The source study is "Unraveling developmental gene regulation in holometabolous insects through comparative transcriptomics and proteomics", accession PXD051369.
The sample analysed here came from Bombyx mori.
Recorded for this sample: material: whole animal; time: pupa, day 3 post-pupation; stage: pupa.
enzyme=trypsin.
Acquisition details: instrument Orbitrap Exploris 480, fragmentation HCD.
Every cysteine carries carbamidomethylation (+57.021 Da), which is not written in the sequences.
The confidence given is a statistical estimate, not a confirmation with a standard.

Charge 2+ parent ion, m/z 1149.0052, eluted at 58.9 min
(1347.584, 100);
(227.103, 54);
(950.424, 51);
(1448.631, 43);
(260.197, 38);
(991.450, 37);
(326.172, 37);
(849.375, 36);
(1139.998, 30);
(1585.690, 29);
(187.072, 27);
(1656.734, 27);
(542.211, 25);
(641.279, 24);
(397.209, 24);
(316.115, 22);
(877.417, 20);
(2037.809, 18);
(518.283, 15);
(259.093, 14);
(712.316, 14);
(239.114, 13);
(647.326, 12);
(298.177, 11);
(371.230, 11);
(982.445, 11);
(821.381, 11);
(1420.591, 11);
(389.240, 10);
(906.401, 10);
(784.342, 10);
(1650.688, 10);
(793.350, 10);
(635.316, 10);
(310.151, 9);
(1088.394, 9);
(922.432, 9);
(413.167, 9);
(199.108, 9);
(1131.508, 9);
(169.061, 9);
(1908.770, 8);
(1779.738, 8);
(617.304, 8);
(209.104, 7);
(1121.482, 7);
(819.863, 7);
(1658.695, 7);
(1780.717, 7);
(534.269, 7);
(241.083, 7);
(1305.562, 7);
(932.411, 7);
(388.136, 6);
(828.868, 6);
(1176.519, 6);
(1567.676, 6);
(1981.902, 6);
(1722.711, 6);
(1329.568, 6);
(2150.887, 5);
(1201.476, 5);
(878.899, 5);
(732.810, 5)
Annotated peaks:
y(2): 260.197
y(3): 389.240
y(4): 518.283
y(5): 647.326
y(7): 877.417
y(9): 1121.482
y(11): 1347.584
y(12): 1448.631
y(13): 1585.690
y(13)^2: 793.350
y(14): 1656.734
y(14)^2: 828.868
y(17): 1981.902
y(17)^2: 991.450
b(2): 187.072
b(3): 316.115
b(4): 413.167
b(5): 542.211
b(6): 641.279
b(7): 712.316
b(8): 849.375
b(9): 950.424
b(11): 1176.519
b(12): 1305.562
b(13): 1420.591
b(15): 1650.688
b(16): 1779.738
b(17): 1908.770
b(18): 2037.809
b(19): 2150.887
y(3)-18: 371.230
y(11)-18: 1329.568
y(13)-18: 1567.676
y(13)-18^2: 784.342
y(14)-18^2: 819.863
y(17)-18^2: 982.445
b(2)-18: 169.061
b(9)-18: 932.411
a(8): 821.381
a(9): 922.432
p-18^2: 1139.998
int TP: 199.108
int AH: 209.104
int EP: 227.103
int HT: 239.114
int EE-18: 241.083
int EE: 259.093
int AHT: 310.151
int PEV: 326.172
int EEE: 388.136
int PEVA: 397.209
int PEVAH: 534.269
int PEVAHT: 635.316
Peptide call: [Acetyl]-SGEPEVAHTPEEDTEEEEIK
Conf.: 99%
Competing matches: none
PTMs: acetylation on the N-terminus; Elemental formula: C95H145N23O43; Intensity explained: 92%; Bond coverage: 16 of 19; Neutral mass: 2295.996 Da